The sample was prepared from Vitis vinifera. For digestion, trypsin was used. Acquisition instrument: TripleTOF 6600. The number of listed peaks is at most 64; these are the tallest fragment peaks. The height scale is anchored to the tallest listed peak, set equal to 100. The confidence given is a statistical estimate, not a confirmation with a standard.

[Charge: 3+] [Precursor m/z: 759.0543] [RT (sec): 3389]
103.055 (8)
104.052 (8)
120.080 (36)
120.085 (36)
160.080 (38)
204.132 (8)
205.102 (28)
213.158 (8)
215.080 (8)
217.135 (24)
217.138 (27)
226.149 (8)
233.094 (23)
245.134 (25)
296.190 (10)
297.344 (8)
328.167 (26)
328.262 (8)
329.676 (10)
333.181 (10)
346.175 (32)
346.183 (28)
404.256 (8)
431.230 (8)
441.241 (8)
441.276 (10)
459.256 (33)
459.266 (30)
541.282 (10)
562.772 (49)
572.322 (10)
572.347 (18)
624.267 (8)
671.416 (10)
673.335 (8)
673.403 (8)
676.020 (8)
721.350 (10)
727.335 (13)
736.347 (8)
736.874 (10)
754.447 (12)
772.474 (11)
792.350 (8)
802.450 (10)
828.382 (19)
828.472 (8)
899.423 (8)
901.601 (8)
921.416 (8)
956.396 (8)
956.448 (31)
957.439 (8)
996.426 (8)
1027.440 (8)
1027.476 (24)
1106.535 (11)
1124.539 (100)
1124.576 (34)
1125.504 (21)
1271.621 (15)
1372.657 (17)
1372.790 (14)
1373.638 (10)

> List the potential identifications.
MTPFTLIVTFPAGATEGHAEGK - 0.99

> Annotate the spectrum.
204.132: y2, 333.181: y3, 541.282: y5, 727.335: y7, 828.382: y8, 899.423: y9, 956.448: y10, 1027.476: y11, 1124.539: y12, 562.772: y12^2, 1271.621: y13, 1372.657: y14, 736.347: y15^2, 233.094: b2, 1106.535: y12-H2O, 215.080: b2-H2O, 673.335: b6-H2O, 205.102: a2, 213.158: internal IV, 328.167: internal TPF-H2O, 346.175: internal TPF, 459.256: internal PFTL, 572.347: internal PFTLI, 671.416: internal PFTLIV, 104.052: imm(M), 120.080: imm(F), 957.439: y10+i, 1373.638: y14+i

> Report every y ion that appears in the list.
y2, y3, y5, y7, y8, y9, y10, y11, y12, y13, y14 and y15.

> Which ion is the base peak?
For m/z 1124.539, the assignment is y12: the last 12 residues (PAGATEGHAEGK), charge 1+.

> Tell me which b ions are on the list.
b2.